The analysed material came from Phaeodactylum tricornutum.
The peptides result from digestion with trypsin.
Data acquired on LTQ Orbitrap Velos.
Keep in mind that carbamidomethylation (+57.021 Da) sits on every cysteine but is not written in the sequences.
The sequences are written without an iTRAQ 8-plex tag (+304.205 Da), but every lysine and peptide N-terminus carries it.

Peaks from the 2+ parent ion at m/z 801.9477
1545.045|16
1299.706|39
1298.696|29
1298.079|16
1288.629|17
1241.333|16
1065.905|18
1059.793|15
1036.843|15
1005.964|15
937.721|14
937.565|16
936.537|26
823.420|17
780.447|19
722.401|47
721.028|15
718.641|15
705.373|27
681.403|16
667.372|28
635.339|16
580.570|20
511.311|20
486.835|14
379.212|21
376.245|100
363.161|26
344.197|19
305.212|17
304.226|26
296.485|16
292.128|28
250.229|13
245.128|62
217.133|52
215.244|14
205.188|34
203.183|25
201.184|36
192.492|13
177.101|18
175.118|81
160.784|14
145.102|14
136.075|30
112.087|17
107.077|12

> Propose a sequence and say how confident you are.
AYQLTPFVGFR (prob. 99%)

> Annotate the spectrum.
175.118 [y1] | 379.212 [y3] | 722.401 [y6] | 936.537 [y8] | 376.245 [b1] | 667.372 [b3] | 780.447 [b4] | 705.373 [y6-NH3] | 511.311 [a2] | 344.197 [internal-PFV] | 112.087 [immonium R-NH3] | 136.075 [immonium Y] | 305.212 [whole tag]

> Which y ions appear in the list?
y1, y3, y6 and y8.

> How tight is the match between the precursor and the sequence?
Using the theoretical m/z of 801.9509, one obtains an error of -4.0 ppm.